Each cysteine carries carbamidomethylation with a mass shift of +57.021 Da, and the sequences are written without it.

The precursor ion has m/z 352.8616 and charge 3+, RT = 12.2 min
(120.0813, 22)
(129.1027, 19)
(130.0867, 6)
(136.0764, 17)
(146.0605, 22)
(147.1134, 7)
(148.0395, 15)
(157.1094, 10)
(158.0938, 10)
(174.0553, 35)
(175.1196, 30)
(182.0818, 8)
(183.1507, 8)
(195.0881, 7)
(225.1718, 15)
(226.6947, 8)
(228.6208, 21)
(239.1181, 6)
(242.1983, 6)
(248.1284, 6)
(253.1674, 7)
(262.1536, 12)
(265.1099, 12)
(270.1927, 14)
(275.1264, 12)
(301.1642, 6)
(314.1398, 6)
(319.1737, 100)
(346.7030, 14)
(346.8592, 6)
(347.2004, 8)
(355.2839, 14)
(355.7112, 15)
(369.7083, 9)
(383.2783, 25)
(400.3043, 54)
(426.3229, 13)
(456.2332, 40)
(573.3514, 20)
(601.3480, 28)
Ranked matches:
1. RLLW(+31.99)HGSR [fairly high]
PTMs: dioxidation on W4; Molecular formula: C46H73N17O12; Monoisotopic mass: 1055.5625 Da; Mass error: +0.5 ppm; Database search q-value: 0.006; From protein: Poly [ADP-ribose] polymerase 1 (PARP1, P09874); Taxon: Homo sapiens; Neutral mass: 1055.563 Da; Order not fixed by the main ion series: R1-L2
Matched peaks: 157.1094: y1-H2O, 158.0938: y1-NH3, 175.1196: y1, 195.0881: HG internal, 228.6208: y4++, 242.1983: a2, 253.1674: b2-NH3, 262.1536: y2, 270.1927: b2, 301.1642: y3-H2O, 319.1737: y3, 346.8592: prec-H2O+++, 355.2839: a3, 369.7083: b5++, 383.2783: b3, 456.2332: y4, 573.3514: a4, 601.3480: b4

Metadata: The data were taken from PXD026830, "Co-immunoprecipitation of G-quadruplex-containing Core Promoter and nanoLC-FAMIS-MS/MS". Sample origin: Homo sapiens. The sample: strain: HEK293T; material: nuclear extract; extract: pull-down with biotinylated G4-containing core promoter DNA; treatment: vehicle (DMSO). Protease used: trypsin. Fragmentation: HCD; instrument: Orbitrap Exploris 480.